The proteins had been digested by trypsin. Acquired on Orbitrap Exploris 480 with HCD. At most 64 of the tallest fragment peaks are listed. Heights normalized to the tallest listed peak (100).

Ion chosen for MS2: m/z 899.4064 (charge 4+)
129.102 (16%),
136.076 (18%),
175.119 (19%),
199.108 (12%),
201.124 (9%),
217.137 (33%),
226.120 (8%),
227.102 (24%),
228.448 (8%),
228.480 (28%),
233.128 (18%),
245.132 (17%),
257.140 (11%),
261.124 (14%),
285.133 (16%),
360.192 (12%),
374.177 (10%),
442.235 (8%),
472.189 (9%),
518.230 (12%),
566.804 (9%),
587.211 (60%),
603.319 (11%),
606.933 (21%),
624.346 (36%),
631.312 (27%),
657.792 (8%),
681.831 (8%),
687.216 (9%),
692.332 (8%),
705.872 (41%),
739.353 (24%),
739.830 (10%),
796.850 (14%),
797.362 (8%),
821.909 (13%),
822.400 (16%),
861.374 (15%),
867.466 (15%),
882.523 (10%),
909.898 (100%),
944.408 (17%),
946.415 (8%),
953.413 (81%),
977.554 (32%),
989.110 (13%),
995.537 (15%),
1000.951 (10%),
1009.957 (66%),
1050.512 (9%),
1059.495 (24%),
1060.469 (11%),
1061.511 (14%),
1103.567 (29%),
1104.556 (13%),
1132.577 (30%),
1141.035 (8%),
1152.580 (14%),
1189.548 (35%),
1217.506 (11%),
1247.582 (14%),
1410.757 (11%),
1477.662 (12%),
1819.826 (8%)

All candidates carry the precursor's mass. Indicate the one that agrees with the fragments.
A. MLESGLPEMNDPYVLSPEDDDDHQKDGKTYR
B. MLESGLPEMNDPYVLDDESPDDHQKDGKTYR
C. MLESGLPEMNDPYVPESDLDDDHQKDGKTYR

MLESGLPEMNDPYVLSPEDDDDHQKDGKTYR, choice A.

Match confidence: very strong
What each peak is:
mz,ion
136.076,Y immonium
175.119,y1
199.108,internal-PE-CO
201.124,internal-LS
217.137,a2
227.102,internal-PE
233.128,internal-PY-CO
245.132,b2
261.124,internal-PY
360.192,internal-PYV
374.177,b3
472.189,internal-PEMN
518.230,b5
566.804,y9 2+
587.211,internal-PEMND
603.319,a6
606.933,y15 3+
624.346,y5
631.312,b6
681.831,y11 2+
796.850,y13 2+
861.374,y14 2+
867.466,y7
909.898,y15 2+
944.408,y16-H2O 2+
953.413,y16 2+
995.537,y8
1000.951,y17-H2O 2+
1009.957,y17 2+
1059.495,y18 2+
1132.577,y9
1141.035,y19 2+
1189.548,y20 2+
1217.506,b11